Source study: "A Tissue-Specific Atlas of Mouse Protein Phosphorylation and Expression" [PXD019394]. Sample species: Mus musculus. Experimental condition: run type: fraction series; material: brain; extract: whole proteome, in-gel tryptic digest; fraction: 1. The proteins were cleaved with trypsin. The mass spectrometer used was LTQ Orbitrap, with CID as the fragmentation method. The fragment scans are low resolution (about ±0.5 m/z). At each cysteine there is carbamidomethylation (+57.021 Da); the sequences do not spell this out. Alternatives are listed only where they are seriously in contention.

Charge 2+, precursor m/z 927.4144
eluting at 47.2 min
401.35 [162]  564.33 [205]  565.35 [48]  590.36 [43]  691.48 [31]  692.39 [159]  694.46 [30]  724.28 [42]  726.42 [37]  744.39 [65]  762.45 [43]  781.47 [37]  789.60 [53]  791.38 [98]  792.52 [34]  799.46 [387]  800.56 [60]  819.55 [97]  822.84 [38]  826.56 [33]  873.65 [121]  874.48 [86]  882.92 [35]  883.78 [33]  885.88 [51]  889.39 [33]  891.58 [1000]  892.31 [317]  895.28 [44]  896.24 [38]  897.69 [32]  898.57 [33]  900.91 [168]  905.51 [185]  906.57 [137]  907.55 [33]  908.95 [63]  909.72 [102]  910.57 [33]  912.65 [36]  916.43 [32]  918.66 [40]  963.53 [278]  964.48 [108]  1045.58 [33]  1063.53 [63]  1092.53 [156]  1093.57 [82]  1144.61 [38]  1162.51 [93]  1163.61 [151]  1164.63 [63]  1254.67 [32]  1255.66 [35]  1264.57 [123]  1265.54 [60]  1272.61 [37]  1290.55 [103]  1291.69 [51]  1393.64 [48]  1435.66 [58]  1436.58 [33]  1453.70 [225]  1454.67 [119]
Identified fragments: 401.35 y_3, 564.33 y_4, 565.35 y_4 13C, 590.36 b_5, 691.48 b_6, 692.39 y_5, 744.39 b_7-H2O, 762.45 b_7, 791.38 y_6, 792.52 y_6 13C, 889.39 y_7-NH3, 891.58 b_8, 963.53 y_8, 964.48 y_8 13C, 1045.58 b_10-H2O, 1063.53 b_10, 1092.53 y_9, 1093.57 y_9 13C, 1144.61 b_11-H2O, 1162.51 b_11, 1163.61 y_10, 1164.63 y_10 13C, 1264.57 y_11, 1265.54 y_11 13C, 1272.61 b_12-H2O, 1290.55 b_12, 1291.69 b_12 13C, 1393.64 y_12, 1435.66 b_13-H2O, 1453.70 b_13, 1454.67 b_13 13C
Peptide call: SPFEETAEGDVQYPER
Match probability: 0.99
Chemical formula: C80H116N20O31
Calculated mass: 1852.8115 Da
Error: +1.5 ppm
Share of listed intensity explained: 60%
Cleavages seen: 9 of 15
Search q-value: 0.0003
Measured neutral mass: 1852.814 Da
Order taken from the database: S1-E4, G9-D10, P14-R16